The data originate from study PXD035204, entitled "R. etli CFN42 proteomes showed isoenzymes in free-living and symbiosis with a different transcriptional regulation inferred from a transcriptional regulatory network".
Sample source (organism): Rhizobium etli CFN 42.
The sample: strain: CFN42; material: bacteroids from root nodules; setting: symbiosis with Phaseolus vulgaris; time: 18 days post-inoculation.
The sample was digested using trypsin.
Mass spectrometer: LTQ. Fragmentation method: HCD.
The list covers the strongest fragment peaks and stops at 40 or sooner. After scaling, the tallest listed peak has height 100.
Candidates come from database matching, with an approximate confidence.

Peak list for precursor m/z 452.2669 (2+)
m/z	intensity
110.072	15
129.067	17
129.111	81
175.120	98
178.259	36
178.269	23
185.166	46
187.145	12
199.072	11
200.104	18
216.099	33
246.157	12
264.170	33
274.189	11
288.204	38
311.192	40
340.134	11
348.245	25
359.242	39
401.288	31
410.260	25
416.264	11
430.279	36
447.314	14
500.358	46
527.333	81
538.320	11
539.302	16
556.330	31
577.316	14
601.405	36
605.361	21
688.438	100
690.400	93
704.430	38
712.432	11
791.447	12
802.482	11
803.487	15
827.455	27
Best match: TNSTVLLR, probability 99%
Error: +0.8 ppm
Intensity explained: 32%
Bond coverage: 7 of 7
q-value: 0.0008
Source protein: Nif-specific regulatory protein (nifA, P54931)
Position in protein: 249-256
Observed mass: 902.519 Da
Residues the ladder does not order: none
Peak assignments: y1 (175.120); y2 (288.204); y3 (401.288); y4 (500.358); y5 (601.405); y6 (688.438); y7 (802.482); b2 (216.099); b2-NH3 (199.072)